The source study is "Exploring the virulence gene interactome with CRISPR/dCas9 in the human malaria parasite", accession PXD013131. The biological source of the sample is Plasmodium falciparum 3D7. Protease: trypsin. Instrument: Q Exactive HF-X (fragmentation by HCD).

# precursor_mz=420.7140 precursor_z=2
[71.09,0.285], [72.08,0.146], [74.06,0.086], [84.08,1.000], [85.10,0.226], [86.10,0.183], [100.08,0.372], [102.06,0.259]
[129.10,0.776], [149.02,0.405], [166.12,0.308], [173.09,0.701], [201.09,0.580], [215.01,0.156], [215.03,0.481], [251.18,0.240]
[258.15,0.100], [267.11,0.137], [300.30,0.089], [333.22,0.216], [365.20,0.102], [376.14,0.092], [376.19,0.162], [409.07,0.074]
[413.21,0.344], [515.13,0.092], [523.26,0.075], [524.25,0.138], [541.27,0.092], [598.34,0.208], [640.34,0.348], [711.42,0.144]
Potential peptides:
  AEVQHEK: 0.90
Modifications: none
Theoretical neutral mass: 839.4137 Da
Precursor mass error: -0.3 ppm
Explained intensity: 56%
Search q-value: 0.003
Source protein: Mitochondrial acidic protein MAM33, putative (PF3D7_1434800, Q8ILB6)
Observed mass: 839.413 Da
Ions assigned:
413.21,y3
541.27,y4
640.34,y5
201.09,b2
129.10,y1-H2O
258.15,y2-H2O
523.26,y4-H2O
524.25,y4-NH3
376.19,y6-H2O^2
173.09,a2
365.20,internal VQH
72.08,imm(V)
84.08,imm(K-NH3)
102.06,imm(E)